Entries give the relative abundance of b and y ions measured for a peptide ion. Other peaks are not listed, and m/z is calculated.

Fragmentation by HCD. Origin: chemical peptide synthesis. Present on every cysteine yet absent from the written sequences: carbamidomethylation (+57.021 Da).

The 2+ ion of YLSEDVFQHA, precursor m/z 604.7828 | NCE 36
227.114 1000 = y2+, 277.155 270 = b2+, 301.158 10 = y5++, 355.172 150 = y3+, 364.187 50 = b3+, 502.241 290 = y4+
601.309 130 = y5+, 716.336 180 = y6+, 845.379 80 = y7+, 932.411 470 = y8+, 1045.495 50 = y9+

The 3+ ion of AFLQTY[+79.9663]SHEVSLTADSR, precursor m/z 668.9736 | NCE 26
175.119 20 = y1+, 219.113 670 = b2+, 262.151 310 = y2+, 332.197 180 = b3+, 377.178 30 = y3+, 448.215 70 = y4+
460.255 40 = b4+, 549.263 190 = y5+, 557.778 30 = y10++, 579.237 50 = b9++, 601.294 100 = y11++, 628.771 50 = b10++
662.347 90 = y6+, 722.809 240 = y12++, 749.379 290 = y7+, 773.333 1000 = y13++, 779.353 10 = b13++, 837.362 300 = y14++
848.447 70 = y8+, 893.904 810 = y15++, 977.490 70 = y9+

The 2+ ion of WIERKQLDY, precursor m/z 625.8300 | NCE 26
182.081 74 = y1+, 297.108 111 = y2+, 300.171 111 = b2+, 421.238 74 = b6++, 429.213 37 = b3+, 477.780 259 = b7++
532.790 74 = y8++, 535.293 1000 = b8++, 713.409 111 = b5+, 822.447 111 = y6+, 841.468 185 = b6+, 951.489 333 = y7+
954.552 74 = b7+, 1064.573 111 = y8+

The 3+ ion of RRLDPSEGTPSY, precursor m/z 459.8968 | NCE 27
182.081 480 = y1+, 269.113 60 = y2+, 271.164 330 = b4++, 313.210 10 = b2+, 363.206 20 = b6++, 366.166 210 = y3+
427.728 80 = b7++, 456.238 160 = b8++, 506.762 1000 = b9++, 541.320 300 = b4+, 555.289 30 = b10++, 598.805 710 = b11++

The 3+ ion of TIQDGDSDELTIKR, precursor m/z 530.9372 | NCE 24
175.119 20 = y1+, 215.139 190 = b2+, 303.214 10 = y2+, 315.719 10 = y5++, 343.198 30 = b3+, 380.240 10 = y6++
416.298 10 = y3+, 437.753 10 = y7++, 481.269 80 = y8++, 517.346 30 = y4+, 538.783 30 = y9++, 567.293 150 = y10++
624.807 320 = y11++, 630.430 20 = y5+, 688.836 1000 = y12++, 745.378 20 = y13++, 759.472 20 = y6+, 874.499 10 = y7+
961.531 20 = y8+, 1133.580 20 = y10+

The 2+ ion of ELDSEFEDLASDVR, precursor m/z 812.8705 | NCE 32
175.119 170 = y1+, 243.134 120 = b2+, 274.187 1000 = y2+, 358.161 90 = b3+, 389.214 80 = y3+, 445.193 50 = b4+
476.246 230 = y4+, 547.283 410 = y5+, 574.235 50 = b5+, 660.367 460 = y6+, 721.304 30 = b6+, 775.394 530 = y7+
904.437 640 = y8+, 1051.505 920 = y9+, 1180.548 210 = y10+, 1267.580 270 = y11+, 1382.607 330 = y12+

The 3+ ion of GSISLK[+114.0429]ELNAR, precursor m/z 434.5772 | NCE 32
145.061 110 = b2+, 175.119 170 = y1+, 246.156 140 = y2+, 258.145 40 = b3+, 345.177 40 = b4+, 360.199 510 = y3+
422.735 330 = y6++, 473.283 580 = y4+, 479.277 190 = y7++, 522.793 100 = y8++, 602.326 1000 = y5+, 829.441 20 = b7+
844.464 500 = y6+, 957.548 60 = y7+, 1044.580 70 = y8+